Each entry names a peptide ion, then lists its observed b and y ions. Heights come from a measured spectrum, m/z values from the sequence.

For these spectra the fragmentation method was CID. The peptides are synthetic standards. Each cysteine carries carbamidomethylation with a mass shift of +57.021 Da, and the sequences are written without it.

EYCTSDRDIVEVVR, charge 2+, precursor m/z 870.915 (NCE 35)
274.187,2 = y2
293.113,1 = b2
373.256,27 = y3
415.243,1 = y7++
453.144,2 = b3
456.679,1 = b7++
493.293,100 = y8++
502.298,13 = y4
514.193,1 = b8++
550.807,3 = y9++
554.192,1 = b4
570.735,1 = b9++
594.323,4 = y10++
601.367,15 = y5
620.269,3 = b10++
641.224,1 = b5
644.846,8 = y11++
684.790,5 = b11++
714.451,71 = y6
724.862,10 = y12++
734.325,1 = b12++
756.250,3 = b6
783.859,4 = b13++
806.393,97 = y13++
829.478,24 = y7
912.352,7 = b7
985.579,15 = y8
1027.379,52 = b8
1100.606,1 = y9
1140.463,9 = b9
1187.638,1 = y10
1239.531,13 = b10
1288.686,1 = y11
1368.574,33 = b11
1448.716,1 = y12
1467.642,11 = b12
1566.710,23 = b13
1611.780,1 = y13

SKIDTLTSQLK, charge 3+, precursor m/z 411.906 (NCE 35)
147.113,2 = y1
165.113,1 = b3++
216.134,6 = b2
238.147,3 = y4++
260.197,4 = y2
273.150,2 = b5++
288.671,37 = y5++
329.692,72 = b6++
345.213,9 = y6++
380.216,28 = b7++
388.255,6 = y3
423.732,2 = b8++
444.245,7 = b4
453.251,1 = y8++
475.287,24 = y4
487.761,11 = b9++
509.793,3 = y9++
544.303,6 = b10++
545.293,24 = b5
576.335,100 = y5
658.377,17 = b6
689.419,1 = y6
759.425,1 = b7
790.467,1 = y7
974.515,1 = b9

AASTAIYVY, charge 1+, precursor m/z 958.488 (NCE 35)
281.150,1 = y2
331.161,1 = b4
402.198,5 = b5
444.213,3 = y3
515.282,17 = b6
557.297,4 = y4
628.334,5 = y5
678.346,35 = b7
729.382,1 = y6
777.414,100 = b8
816.414,2 = y7
887.451,1 = y8

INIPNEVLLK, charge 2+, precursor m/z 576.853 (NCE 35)
228.134,35 = b2
260.197,1 = y2
341.218,22 = b3
373.281,2 = y3
406.747,2 = y7++
438.271,1 = b4
463.289,10 = y8++
472.349,1 = y4
520.311,1 = y9++
552.314,1 = b5
601.392,1 = y5
681.357,1 = b6
715.435,2 = y6
780.425,1 = b7
812.488,100 = y7
893.509,1 = b8
925.572,22 = y8
1006.593,3 = b9
1039.615,2 = y9

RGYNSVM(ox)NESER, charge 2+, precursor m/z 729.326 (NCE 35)
214.130,1 = b2
304.162,4 = y2
339.172,1 = b6++
377.193,5 = b3
391.161,100 = y6++
391.194,100 = y3
412.690,1 = b7++
484.211,1 = y8++
491.236,15 = b4
520.236,6 = y4
534.232,5 = b9++
541.233,1 = y9++
577.748,2 = b10++
578.268,15 = b5
622.764,4 = y10++
634.279,12 = y5
642.270,3 = b11++
651.275,6 = y11++
677.337,48 = b6
781.315,6 = y6
824.372,26 = b7
880.383,7 = y7
938.415,12 = b8
967.415,8 = y8
1067.458,83 = b9
1081.458,5 = y9
1154.490,15 = b10
1244.521,5 = y10
1283.532,59 = b11
1301.543,28 = y11

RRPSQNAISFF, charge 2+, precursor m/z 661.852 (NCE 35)
313.155,31 = y2
313.180,31 = b5++
313.210,31 = b2
370.202,11 = b6++
400.187,10 = y3
405.720,26 = b7++
410.262,5 = b3
462.262,36 = b8++
497.294,74 = b4
505.778,39 = b9++
579.312,100 = b10++
583.801,3 = y10++
584.308,3 = y5
625.353,13 = b5
698.351,4 = y6
739.396,5 = b6
810.433,10 = b7
826.409,16 = y7
913.441,5 = y8
923.517,7 = b8
1010.494,15 = y9
1010.549,15 = b9
1157.617,55 = b10
1166.595,2 = y10

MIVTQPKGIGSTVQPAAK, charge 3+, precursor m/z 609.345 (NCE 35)
218.150,2 = y2
245.132,15 = b2
289.187,2 = y3
307.187,1 = y6++
344.200,5 = b3
386.240,10 = y4
401.227,1 = y8++
428.241,1 = b8++
429.738,2 = y9++
445.248,4 = b4
484.784,3 = b9++
486.280,2 = y10++
513.294,2 = b10++
514.298,9 = y5
514.790,9 = y11++
556.810,3 = b11++
573.307,15 = b5
613.367,1 = y6
627.364,23 = y13++
656.868,2 = b13++
670.359,1 = b6
691.394,8 = y14++
714.414,4 = y7
720.898,5 = b14++
741.917,30 = y15++
769.424,2 = b15++
791.452,100 = y16++
798.454,1 = b7
801.446,2 = y8
804.943,1 = b16++
840.461,3 = b17++
847.994,10 = y17++
855.476,2 = b8
858.468,5 = y9
968.560,3 = b9
971.552,1 = y10
1025.581,1 = b10
1028.573,1 = y11
1112.613,1 = b11
1213.661,1 = b12
1312.729,1 = b13

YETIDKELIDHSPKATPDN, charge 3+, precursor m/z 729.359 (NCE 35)
248.088,1 = y2
293.113,16 = b2
323.164,1 = y6++
345.140,19 = y3
371.690,2 = y7++
394.161,8 = b3
415.206,5 = y8++
440.208,2 = b7++
446.188,5 = y4
483.736,20 = y9++
496.750,8 = b8++
507.245,3 = b4
517.225,7 = y5
541.249,21 = y10++
553.292,7 = b9++
597.791,24 = y11++
610.806,12 = b10++
622.272,25 = b5
645.320,26 = y6
654.333,29 = y12++
679.335,100 = b11++
722.851,11 = b12++
742.373,77 = y7
750.367,56 = b6
771.378,5 = b13++
782.902,15 = y14++
829.405,35 = y8
835.425,15 = b14++
840.415,11 = y15++
879.409,22 = b7
896.957,11 = y16++
921.468,59 = b16++
947.481,44 = y17++
966.464,14 = y9
969.994,7 = b17++
992.494,22 = b8
1012.003,8 = y18++
1027.507,90 = b18++
1081.491,12 = y10
1105.578,23 = b9
1194.575,2 = y11
1220.604,11 = b10
1307.659,1 = y12
1357.663,1 = b11
1436.702,1 = y13
1444.695,2 = b12